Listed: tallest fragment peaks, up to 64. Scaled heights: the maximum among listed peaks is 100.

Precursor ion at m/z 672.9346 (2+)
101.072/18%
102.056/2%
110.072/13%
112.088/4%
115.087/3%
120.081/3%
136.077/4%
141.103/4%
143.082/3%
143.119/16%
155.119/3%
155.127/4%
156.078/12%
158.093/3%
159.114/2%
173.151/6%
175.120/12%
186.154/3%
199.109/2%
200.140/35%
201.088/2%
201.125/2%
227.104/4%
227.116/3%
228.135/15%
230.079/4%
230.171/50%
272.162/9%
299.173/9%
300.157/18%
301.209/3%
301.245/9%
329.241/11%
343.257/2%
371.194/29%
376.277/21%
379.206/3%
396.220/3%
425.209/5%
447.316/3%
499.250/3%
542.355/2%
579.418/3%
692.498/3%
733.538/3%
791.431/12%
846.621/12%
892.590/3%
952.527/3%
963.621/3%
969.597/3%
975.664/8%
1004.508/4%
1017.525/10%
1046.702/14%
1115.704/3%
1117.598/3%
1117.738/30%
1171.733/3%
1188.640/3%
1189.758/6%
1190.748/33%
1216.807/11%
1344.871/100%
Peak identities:
101.072  a1
102.056  immonium E
230.171  intact tag
376.277  y1
499.250  b5
846.621  y3
969.597  b7
975.664  y4
1216.807  y7
1344.871  prec
Shortlist:
- QAAVEK[TMT6plex]LK[TMT6plex]	35%
- QAVAEK[TMT6plex]LK[TMT6plex]	5%
The peaks leave doubt about the order of one residue pair.
Neutral mass: 1343.855 Da

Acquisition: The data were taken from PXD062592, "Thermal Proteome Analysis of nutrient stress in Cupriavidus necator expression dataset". This one is from Cupriavidus necator H16. The sample: strain: H16; material: cells. Proteolysis: trypsin. Tandem mass spectra were obtained on Q Exactive. Charge deconvolution was applied to those fragments whose charge was readable.